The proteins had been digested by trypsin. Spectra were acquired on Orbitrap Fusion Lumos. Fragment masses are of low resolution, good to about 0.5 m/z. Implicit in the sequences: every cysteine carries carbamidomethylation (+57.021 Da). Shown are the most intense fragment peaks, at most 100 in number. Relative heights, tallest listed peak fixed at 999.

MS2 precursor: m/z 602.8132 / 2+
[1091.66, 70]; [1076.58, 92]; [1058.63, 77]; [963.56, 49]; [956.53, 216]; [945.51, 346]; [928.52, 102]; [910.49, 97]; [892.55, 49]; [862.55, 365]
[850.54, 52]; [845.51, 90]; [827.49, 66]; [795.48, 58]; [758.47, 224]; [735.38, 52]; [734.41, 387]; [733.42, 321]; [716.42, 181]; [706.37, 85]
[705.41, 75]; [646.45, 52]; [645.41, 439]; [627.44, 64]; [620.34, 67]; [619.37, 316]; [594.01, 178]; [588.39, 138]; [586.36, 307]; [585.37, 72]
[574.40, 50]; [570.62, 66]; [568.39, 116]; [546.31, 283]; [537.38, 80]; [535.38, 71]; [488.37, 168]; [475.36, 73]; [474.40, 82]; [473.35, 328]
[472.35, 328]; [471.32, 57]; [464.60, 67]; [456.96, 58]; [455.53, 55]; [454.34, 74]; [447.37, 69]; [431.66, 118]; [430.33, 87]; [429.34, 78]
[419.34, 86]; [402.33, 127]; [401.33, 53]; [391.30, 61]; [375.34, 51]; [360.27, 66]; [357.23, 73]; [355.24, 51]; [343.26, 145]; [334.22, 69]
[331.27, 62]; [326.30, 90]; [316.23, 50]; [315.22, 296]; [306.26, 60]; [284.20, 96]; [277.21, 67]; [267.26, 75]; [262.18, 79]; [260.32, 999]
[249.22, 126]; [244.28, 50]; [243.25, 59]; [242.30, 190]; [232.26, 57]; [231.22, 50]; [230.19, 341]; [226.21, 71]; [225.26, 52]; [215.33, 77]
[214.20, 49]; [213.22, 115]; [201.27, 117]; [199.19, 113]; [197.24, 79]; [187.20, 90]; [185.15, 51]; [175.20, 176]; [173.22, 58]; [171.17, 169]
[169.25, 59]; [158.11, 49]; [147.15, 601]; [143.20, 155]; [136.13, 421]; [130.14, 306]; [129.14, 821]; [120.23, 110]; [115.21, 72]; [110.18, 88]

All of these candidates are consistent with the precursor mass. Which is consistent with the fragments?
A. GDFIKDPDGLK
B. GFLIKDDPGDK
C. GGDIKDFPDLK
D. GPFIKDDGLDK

Option: C; peptide: GGDIKDFPDLK.

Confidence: 99%
Labelled peaks: [(115.21, "b2"), (120.23, "immonium F"), (129.14, "y1-H2O"), (147.15, "y1"), (230.19, "b3"), (242.30, "y2-H2O"), (260.32, "y2"), (315.22, "a4"), (343.26, "b4"), (357.23, "y3-H2O"), (375.34, "y3"), (471.32, "b5"), (472.35, "y4"), (473.35, "b9 2+"), (488.37, "y8 2+"), (568.39, "b6-H2O"), (574.40, "y10 2+"), (586.36, "b6"), (594.01, "precursor-H2O 2+"), (619.37, "y5"), (620.34, "y5 isotope"), (705.41, "a7"), (716.42, "b7-NH3 or y6-H2O"), (733.42, "b7"), (734.41, "y6"), (735.38, "y6 isotope"), (845.51, "y7-NH3"), (862.55, "y7"), (928.52, "b9-NH3"), (945.51, "b9"), (1058.63, "b10")]